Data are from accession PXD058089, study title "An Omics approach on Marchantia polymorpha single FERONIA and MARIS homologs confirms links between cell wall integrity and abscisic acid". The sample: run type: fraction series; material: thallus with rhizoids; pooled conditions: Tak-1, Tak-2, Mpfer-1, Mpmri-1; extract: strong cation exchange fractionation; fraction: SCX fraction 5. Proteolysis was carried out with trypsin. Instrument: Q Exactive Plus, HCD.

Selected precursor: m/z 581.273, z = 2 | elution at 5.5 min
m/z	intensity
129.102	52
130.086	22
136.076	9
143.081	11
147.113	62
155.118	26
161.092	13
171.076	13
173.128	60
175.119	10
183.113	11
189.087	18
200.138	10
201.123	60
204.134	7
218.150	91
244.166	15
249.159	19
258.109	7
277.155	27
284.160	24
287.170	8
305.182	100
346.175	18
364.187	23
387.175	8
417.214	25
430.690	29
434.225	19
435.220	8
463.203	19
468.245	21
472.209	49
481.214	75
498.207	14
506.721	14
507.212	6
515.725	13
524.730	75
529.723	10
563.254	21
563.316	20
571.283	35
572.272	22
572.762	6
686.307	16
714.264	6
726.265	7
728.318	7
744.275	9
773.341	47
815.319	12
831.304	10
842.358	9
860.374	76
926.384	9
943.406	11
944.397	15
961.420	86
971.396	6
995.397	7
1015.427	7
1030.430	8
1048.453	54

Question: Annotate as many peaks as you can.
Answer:
- y(1)-H2O, 129.102
- y(1)-NH3, 130.086
- y(1), 147.113
- int. ST-CO, 161.092
- int. ST-H2O, 171.076
- a(2), 173.128
- b(2)-H2O, 183.113
- int. ST, 189.087
- y(2)-H2O, 200.138
- b(2), 201.123
- y(2), 218.150
- b(3)-H2O, 284.160
- y(7)++, 387.175
- y(8)++, 430.690
- y(4), 434.225
- y(9)-H2O++, 472.209
- y(9)++, 481.214
- y(10)-H2O++, 515.725
- y(10)++, 524.730
- y(5), 571.283
- prec-H2O++, 572.272
- prec-NH3++, 572.762
- y(6), 686.307
- b(7), 728.318
- y(7), 773.341
- y(8)-H2O, 842.358
- y(8), 860.374
- b(9)-H2O, 926.384
- y(9)-H2O, 943.406
- b(9), 944.397
- y(9), 961.420
- b(10), 1015.427
- y(10), 1048.453

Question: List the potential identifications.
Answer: LSTSSDHSEAK
Match probability: 0.99

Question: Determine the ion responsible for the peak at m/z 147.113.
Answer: m/z: 147.113 | Ion: y(1) | Description: the last residue (K), charge 1+

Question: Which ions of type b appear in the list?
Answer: b2, b7, b9 and b10.

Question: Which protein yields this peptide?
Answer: Transmembrane protein (AXG93_2997s1030, A0A176VPX6), residues 101 to 111.

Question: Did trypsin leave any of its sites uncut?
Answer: No missed cleavages.